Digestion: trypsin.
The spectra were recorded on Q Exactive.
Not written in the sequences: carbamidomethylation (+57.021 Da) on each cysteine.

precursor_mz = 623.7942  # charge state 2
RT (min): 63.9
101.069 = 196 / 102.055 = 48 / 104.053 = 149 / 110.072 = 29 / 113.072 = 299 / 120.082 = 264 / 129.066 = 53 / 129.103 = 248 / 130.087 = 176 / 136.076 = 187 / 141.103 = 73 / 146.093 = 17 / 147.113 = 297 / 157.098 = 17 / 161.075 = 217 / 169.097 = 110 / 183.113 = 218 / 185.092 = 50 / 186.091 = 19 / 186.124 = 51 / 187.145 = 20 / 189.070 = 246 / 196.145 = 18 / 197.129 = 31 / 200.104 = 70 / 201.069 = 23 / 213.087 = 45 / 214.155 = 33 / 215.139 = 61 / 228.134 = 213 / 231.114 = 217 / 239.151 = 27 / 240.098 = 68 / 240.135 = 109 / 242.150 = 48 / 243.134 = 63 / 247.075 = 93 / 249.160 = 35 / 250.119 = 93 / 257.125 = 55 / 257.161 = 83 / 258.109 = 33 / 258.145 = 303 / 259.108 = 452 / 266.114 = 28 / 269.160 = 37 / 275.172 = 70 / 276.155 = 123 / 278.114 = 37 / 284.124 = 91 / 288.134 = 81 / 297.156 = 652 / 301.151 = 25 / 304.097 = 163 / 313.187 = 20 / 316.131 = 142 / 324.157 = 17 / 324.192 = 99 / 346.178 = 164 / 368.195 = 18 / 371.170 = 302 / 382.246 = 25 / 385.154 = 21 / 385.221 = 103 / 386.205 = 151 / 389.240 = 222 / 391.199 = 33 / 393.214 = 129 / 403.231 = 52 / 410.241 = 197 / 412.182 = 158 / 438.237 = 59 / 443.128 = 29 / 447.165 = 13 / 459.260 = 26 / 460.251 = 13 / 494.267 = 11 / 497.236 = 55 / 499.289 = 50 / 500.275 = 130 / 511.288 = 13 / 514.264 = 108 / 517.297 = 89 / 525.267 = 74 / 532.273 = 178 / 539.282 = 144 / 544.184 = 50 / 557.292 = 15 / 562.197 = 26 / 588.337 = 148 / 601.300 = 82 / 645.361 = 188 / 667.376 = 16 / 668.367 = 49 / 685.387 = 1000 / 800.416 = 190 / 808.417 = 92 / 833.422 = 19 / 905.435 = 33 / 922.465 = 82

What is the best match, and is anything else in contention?
[Gln->pyro-Glu]-QFGMDPAQLEK (0.99)

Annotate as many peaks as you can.
imm. E	102.055
imm. M	104.053
imm. F	120.082
y1-H2O	129.103
y1-NH3	130.087
y1	147.113
a2	231.114
y2-H2O	258.145
b2	259.108
y2	276.155
internal DPA	284.124
a3	288.134
internal PAQ	297.156
internal GMD	304.097
internal AQL	313.187
b3	316.131
y3	389.240
internal PAQL	410.241
internal DPAQ	412.182
b4	447.165
y4-H2O	499.289
y4-NH3	500.275
y4	517.297
internal PAQLE	539.282
b5-H2O	544.184
b5	562.197
y5	588.337
y6-H2O	667.376
y6-NH3	668.367
y6	685.387
y7	800.416

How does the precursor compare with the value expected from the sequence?
We calculate m/z 623.7923, so the error is +3.1 ppm.

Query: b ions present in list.
b2, b3, b4 and b5.